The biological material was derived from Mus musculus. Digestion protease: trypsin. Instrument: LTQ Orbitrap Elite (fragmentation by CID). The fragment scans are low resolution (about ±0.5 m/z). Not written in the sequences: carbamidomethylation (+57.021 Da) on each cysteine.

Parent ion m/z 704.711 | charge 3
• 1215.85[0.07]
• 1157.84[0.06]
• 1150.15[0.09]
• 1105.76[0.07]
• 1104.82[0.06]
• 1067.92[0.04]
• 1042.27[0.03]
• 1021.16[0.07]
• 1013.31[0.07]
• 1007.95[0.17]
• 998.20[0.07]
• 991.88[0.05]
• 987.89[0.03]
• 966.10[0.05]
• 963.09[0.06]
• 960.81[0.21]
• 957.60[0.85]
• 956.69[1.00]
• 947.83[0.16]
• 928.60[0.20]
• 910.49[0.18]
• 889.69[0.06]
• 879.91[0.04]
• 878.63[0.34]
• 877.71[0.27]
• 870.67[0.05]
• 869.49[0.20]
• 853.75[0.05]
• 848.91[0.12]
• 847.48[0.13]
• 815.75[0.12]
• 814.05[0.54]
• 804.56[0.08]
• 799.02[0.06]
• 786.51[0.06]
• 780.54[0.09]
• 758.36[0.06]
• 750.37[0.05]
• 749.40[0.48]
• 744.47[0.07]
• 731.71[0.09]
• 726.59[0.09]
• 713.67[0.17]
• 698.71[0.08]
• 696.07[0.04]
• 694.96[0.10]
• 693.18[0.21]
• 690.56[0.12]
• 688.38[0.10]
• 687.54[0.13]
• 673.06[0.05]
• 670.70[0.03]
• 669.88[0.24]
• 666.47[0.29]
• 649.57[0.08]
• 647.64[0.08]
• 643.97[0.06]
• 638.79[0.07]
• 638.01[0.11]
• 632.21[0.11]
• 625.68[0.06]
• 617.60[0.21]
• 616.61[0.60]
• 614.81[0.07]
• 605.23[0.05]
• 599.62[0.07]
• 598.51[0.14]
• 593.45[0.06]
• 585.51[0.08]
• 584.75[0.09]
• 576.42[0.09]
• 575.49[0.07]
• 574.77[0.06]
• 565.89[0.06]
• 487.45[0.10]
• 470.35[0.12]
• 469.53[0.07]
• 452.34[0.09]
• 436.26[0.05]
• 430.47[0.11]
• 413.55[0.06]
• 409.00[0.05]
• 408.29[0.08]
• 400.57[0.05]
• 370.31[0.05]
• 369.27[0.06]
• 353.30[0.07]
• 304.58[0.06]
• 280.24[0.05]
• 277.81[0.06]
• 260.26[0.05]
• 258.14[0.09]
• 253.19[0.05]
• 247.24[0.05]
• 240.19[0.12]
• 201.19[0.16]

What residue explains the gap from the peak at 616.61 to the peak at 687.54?
A difference of 70.93 is observed; it matches alanine (A), residue mass 71.04.

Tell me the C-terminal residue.
R (arginine).

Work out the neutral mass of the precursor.
M = (m/z − 1.00728) × 3 = 2111.111 Da.

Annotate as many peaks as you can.
201.19 = b2, 240.19 = b3-H2O, 258.14 = b3 or y4 2+, 470.35 = b5-NH3 or y13-H2O 3+, 487.45 = b5, 598.51 = b6-H2O, 599.62 = b6-H2O isotope, 616.61 = b6, 617.60 = b6 isotope, 649.57 = y12 2+, 687.54 = b7, 713.67 = y13 2+, 749.40 = y14 2+, 877.71 = y16 2+, 947.83 = y18-H2O 2+, 956.69 = y18 2+, 960.81 = b19-H2O 2+

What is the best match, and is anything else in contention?
VTGTQEAQEGLQGQLGALRR, near certain

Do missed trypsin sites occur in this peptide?
1 (after R19).

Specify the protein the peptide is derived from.
Myocilin (Myoc, O70624), residues 93 to 112; the same sequence is also encoded elsewhere (other genes: 1).

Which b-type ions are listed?
b2, b5, b6 and b7.